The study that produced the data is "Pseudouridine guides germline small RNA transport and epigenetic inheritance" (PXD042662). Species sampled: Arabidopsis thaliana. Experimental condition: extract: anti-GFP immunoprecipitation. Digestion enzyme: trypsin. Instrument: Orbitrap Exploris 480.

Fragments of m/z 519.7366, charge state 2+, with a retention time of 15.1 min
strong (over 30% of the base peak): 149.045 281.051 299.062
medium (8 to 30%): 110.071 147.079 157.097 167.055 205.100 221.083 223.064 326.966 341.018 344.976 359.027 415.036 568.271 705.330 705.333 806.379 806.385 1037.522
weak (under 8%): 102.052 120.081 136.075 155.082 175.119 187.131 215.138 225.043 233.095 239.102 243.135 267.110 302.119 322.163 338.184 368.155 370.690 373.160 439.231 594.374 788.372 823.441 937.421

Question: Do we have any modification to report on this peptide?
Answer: No.

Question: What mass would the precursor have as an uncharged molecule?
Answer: Subtract 1.00728 from the m/z and multiply the result by 2: 1037.459 Da.

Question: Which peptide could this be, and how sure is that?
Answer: TMTHETYR, firm

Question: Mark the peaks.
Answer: 110.071 immonium H, 136.075 immonium Y, 175.119 y1, 205.100 a2, 233.095 b2, 338.184 y2, 368.155 internal-THE, 439.231 y3, 568.271 y4, 705.333 y5, 788.372 y6-H2O, 806.379 y6, 937.421 y7